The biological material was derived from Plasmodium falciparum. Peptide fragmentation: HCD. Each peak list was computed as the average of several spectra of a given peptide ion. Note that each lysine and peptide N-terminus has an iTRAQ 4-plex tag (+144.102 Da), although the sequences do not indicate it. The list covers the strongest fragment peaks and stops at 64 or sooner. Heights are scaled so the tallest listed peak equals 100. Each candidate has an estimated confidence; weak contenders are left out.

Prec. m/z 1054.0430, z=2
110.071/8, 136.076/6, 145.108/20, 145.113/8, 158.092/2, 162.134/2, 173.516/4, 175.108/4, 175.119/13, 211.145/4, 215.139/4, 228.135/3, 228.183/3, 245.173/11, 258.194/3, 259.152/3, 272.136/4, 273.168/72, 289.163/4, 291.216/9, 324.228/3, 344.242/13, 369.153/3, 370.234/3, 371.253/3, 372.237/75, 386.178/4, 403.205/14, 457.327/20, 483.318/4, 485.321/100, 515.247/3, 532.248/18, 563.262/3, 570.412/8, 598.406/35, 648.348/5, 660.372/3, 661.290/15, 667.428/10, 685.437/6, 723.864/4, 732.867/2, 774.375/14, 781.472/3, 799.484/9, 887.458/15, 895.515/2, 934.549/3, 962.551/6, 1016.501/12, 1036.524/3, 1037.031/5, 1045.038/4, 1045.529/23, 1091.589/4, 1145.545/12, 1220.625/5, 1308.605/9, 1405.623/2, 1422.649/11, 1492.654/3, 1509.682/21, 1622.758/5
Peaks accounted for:
136.076: Y immonium
145.108: cleaved tag
158.092: y(1)-NH3
175.119: y(1)
245.173: a(1)
272.136: y(2)-NH3
273.168: b(1)
289.163: y(2)
344.242: a(2)
372.237: b(2)
386.178: y(3)-NH3
403.205: y(3)
457.327: a(3)
485.321: b(3)
532.248: y(4)
570.412: a(4)
598.406: b(4)
661.290: y(5)
667.428: b(5)-H2O
685.437: b(5)
774.375: y(6)
781.472: b(6)-H2O
799.484: b(6)
887.458: y(7)
934.549: a(7)
962.551: b(7)
1016.501: y(8)
1045.038: parent-H2O^2+
1045.529: parent-NH3^2+
1091.589: b(8)
1145.545: y(9)
1220.625: b(9)
1308.605: y(10)
1405.623: y(11)-NH3
1422.649: y(11)
1492.654: y(12)-NH3
1509.682: y(12)
1622.758: y(13)
Suggested sequence: QVLLSNYEELLEENNR
How sure: almost certain
Modified residues: only the fixed ones
Elemental formula: C88[13C]3H147N24[15N]O32
Explained intensity: 86%
Stretches of unproven order: none